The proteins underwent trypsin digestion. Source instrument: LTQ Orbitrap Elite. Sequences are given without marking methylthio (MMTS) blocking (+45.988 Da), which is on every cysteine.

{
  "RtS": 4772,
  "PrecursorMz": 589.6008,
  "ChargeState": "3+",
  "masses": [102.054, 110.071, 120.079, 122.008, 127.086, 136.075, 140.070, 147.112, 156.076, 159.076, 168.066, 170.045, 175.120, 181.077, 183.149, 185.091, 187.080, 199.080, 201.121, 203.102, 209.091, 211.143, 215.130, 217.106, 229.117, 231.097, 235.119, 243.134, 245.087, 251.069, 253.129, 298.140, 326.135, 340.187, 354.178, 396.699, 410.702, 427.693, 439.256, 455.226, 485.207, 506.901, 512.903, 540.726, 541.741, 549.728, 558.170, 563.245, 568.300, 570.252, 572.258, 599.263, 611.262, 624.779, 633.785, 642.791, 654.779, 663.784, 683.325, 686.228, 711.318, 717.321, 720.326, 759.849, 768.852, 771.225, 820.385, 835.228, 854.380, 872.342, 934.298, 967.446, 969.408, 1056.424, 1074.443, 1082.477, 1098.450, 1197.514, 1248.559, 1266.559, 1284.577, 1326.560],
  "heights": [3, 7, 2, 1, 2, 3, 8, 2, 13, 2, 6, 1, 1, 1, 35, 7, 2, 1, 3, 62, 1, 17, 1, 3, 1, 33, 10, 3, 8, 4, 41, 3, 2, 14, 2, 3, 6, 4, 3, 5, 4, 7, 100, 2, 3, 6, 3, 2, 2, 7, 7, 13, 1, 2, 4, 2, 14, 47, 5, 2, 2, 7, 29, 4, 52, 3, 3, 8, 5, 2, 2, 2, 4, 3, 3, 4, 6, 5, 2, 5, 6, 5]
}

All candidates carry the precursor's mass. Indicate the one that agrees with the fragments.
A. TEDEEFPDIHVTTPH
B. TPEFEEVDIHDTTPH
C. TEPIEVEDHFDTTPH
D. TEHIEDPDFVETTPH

Answer: C

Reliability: 0.99
Explained peaks: 102.05: imm(E); 110.07: imm(H); 120.08: imm(F); 156.08: y1+; 183.15: internal-PI-CO; 203.10: a2+; 211.14: internal-PI; 229.12: internal-EV; 231.10: b2+; 235.12: y2-H2O+; 243.13: internal-IE; 253.13: y2+; 340.19: internal-EPI; 354.18: y3+; 427.69: y7++; 439.26: internal-PIEV; 455.23: y4+; 485.21: y8++; 512.90: y13+++; 540.73: y9-H2O++; 549.73: y9++; 568.30: internal-PIEVE; 570.25: y5+; 654.78: y11-H2O++; 663.78: y11++; 683.33: internal-PIEVED; 711.32: y12-H2O++; 717.32: y6+; 720.33: y12++; 759.85: y13-H2O++; 768.85: y13++; 854.38: y7+; 969.41: y8+; 1098.45: y9+; 1197.51: y10+; 1326.56: y11+